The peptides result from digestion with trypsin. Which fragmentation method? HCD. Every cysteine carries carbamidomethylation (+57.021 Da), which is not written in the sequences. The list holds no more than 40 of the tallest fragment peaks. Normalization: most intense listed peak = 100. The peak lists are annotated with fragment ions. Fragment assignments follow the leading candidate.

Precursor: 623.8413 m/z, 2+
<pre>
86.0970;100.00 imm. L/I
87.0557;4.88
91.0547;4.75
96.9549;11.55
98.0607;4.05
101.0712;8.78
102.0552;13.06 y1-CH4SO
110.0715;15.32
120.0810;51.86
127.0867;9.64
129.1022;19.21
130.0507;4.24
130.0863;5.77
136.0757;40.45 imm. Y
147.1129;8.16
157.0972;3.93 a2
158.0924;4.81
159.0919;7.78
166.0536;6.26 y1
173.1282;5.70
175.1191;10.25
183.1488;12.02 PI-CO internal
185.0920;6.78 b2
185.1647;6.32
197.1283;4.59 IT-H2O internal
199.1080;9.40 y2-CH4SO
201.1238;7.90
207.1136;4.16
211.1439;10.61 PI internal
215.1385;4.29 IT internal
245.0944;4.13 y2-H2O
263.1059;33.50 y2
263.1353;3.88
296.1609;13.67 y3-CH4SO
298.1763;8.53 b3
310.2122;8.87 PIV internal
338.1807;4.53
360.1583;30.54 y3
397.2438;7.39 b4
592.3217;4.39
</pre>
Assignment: SPIVITYLPPM[Oxidation]
Certainty: 98%
Chemical formula: C59H95N11O16S
Mass error: +0.1 ppm
Explained intensity: 60%
Backbone bonds with an ion: 6 of 10
Neutral mass: 1245.668 Da
Order taken from the database: S1-P2, I5-L8